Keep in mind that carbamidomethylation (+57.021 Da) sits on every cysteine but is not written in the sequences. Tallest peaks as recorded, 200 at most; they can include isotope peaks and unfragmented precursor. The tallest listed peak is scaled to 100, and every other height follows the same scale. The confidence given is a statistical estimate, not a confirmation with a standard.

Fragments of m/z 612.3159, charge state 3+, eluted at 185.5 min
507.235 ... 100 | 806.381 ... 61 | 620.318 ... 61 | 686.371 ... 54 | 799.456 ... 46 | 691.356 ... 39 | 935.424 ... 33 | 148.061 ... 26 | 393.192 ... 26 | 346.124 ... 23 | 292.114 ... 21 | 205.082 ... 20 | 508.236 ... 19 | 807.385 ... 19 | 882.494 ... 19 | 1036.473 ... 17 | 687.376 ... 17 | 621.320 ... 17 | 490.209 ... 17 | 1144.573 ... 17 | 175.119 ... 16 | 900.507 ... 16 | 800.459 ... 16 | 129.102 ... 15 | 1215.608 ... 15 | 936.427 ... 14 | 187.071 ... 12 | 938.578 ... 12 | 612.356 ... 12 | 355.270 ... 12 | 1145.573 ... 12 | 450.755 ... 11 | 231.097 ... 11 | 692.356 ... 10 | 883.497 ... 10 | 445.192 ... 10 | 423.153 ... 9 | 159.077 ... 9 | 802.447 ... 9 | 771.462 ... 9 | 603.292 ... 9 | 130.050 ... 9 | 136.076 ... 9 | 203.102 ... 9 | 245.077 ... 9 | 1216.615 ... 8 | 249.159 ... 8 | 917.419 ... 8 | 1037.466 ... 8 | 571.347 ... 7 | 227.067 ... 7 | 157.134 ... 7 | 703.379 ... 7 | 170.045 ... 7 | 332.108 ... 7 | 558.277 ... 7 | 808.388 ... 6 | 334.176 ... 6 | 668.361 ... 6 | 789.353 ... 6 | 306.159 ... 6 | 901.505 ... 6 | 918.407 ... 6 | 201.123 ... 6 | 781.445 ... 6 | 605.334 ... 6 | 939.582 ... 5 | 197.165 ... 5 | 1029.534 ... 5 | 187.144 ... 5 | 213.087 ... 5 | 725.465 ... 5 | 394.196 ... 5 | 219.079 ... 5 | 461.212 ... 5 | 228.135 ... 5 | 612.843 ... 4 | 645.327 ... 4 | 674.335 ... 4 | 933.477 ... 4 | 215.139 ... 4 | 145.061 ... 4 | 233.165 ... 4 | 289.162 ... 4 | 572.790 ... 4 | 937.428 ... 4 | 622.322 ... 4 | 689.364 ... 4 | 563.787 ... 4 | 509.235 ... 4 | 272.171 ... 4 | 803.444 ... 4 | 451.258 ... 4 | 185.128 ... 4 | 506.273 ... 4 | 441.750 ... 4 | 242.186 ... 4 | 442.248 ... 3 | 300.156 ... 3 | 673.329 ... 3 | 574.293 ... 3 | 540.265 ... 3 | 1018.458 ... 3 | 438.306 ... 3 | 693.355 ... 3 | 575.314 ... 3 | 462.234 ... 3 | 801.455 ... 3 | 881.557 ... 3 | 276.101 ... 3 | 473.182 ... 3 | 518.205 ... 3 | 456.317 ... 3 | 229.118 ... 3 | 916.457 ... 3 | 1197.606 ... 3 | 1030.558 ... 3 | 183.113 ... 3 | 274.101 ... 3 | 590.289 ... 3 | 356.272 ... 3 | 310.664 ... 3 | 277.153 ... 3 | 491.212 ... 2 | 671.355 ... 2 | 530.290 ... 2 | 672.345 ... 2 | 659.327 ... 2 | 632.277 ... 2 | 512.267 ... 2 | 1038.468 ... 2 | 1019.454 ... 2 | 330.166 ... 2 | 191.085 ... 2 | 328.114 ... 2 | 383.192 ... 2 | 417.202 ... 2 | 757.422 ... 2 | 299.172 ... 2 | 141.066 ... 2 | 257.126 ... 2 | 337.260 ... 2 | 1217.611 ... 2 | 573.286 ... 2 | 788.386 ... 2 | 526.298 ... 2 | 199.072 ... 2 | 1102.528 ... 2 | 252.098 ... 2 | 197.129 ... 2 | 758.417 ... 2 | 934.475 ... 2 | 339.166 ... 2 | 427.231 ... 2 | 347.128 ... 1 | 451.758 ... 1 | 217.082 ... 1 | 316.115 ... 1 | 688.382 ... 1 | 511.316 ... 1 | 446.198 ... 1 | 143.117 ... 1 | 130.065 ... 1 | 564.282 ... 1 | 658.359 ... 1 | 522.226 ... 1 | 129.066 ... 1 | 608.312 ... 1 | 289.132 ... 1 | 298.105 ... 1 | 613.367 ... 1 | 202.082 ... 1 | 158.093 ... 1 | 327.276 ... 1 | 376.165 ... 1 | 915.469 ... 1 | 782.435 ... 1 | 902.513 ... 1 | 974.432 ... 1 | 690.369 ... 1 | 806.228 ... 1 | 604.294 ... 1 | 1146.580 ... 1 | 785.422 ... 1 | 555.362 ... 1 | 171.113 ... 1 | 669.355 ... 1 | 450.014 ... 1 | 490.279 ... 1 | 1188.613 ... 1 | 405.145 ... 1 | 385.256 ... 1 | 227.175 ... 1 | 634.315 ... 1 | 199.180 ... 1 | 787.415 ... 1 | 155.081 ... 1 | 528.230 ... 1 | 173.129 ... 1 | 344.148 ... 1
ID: KLLTDDITEDALNSMR
Reliability: 99%
Monoisotopic mass: 1833.9142 Da
Precursor mass error: +6.3 ppm
Share of listed intensity explained: 74%
Bond coverage: 14 of 15
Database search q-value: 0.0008
Neutral mass: 1833.926 Da
Peptide ends: one end was not made by the enzyme
Residues the ladder does not order: K1-L2
Ion assignments:
| m/z | ion |
|---|---|
| 157.134 | internal AL-CO |
| 158.093 | y1-NH3 |
| 159.077 | internal DA-CO |
| 175.119 | y1 |
| 185.128 | internal AL |
| 187.071 | internal DA |
| 187.144 | internal LT-CO |
| 191.085 | internal SM-CO |
| 197.129 | internal LT-H2O |
| 199.072 | internal TD-H2O |
| 199.180 | internal LL-CO |
| 201.123 | internal DI-CO |
| 202.082 | internal NS |
| 203.102 | internal TE-CO |
| 213.087 | internal TE-H2O |
| 215.139 | internal LT |
| 217.082 | internal TD |
| 219.079 | internal SM |
| 227.067 | internal ED-H2O |
| 227.175 | internal LL |
| 228.135 | internal LN |
| 229.118 | internal DI |
| 231.097 | internal TE |
| 242.186 | b2 |
| 245.077 | internal ED |
| 289.132 | y2-NH3 |
| 298.105 | internal EDA-H2O |
| 299.172 | internal ALN |
| 300.156 | internal DAL |
| 306.159 | y2 |
| 310.664 | y5++ |
| 316.115 | internal EDA |
| 327.276 | a3 |
| 328.114 | internal TED-H2O |
| 330.166 | internal LTD |
| 332.108 | internal TDD |
| 337.260 | b3-H2O |
| 344.148 | internal DDI |
| 346.124 | internal TED |
| 347.128 | internal TED M+1 |
| 355.270 | b3 |
| 356.272 | b3 M+1 |
| 376.165 | y3-NH3 |
| 393.192 | y3 |
| 394.196 | y3 M+1 |
| 438.306 | b4-H2O |
| 441.750 | b8-H2O++ |
| 442.248 | b8-H2O++ M+1 |
| 445.192 | internal LTDD |
| 446.198 | internal LTDD M+1 |
| 450.755 | b8++ |
| 451.258 | b8++ M+1 |
| 451.758 | b8++ M+2 |
| 456.317 | b4 |
| 490.209 | y4-NH3 |
| 491.212 | y4-NH3 M+1 |
| 506.273 | b9-H2O++ |
| 507.235 | y4 |
| 508.236 | y4 M+1 |
| 509.235 | y4 M+2 |
| 563.787 | b10-H2O++ |
| 564.282 | b10-NH3++ |
| 571.347 | b5 |
| 572.790 | b10++ |
| 573.286 | b10++ M+1 |
| 603.292 | y5-NH3 |
| 604.294 | y5-NH3 M+1 |
| 608.312 | b11++ |
| 620.318 | y5 |
| 621.320 | y5 M+1 |
| 622.322 | y5 M+2 |
| 668.361 | b6-H2O |
| 674.335 | y6-NH3 |
| 686.371 | b6 |
| 687.376 | b6 M+1 |
| 688.382 | b6 M+2 |
| 691.356 | y6 |
| 692.356 | y6 M+1 |
| 693.355 | y6 M+2 |
| 771.462 | a7 |
| 781.445 | b7-H2O |
| 782.435 | b7-NH3 |
| 789.353 | y7-NH3 |
| 799.456 | b7 |
| 800.459 | b7 M+1 |
| 806.381 | y7 |
| 807.385 | y7 M+1 |
| 808.388 | y7 M+2 |
| 882.494 | b8-H2O |
| 883.497 | b8-H2O M+1 |
| 900.507 | b8 |
| 901.505 | b8 M+1 |
| 902.513 | b8 M+2 |
| 917.419 | y8-H2O |
| 918.407 | y8-NH3 |
| 935.424 | y8 |
| 936.427 | y8 M+1 |
| 937.428 | y8 M+2 |
| 1018.458 | y9-H2O |
| 1019.454 | y9-H2O M+1 |
| 1036.473 | y9 |
| 1144.573 | b10 |
| 1145.573 | b10 M+1 |
| 1146.580 | b10 M+2 |
| 1197.606 | b11-H2O |
| 1215.608 | b11 |
| 1216.615 | b11 M+1 |
| 1217.611 | b11 M+2 |

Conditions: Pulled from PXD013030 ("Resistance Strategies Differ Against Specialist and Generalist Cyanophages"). Conditions of this sample: organism: Synechococcus; treatment: cyanophage infection. The digest was prepared with trypsin. MS2 spectra: HCD, acquired on Q Exactive.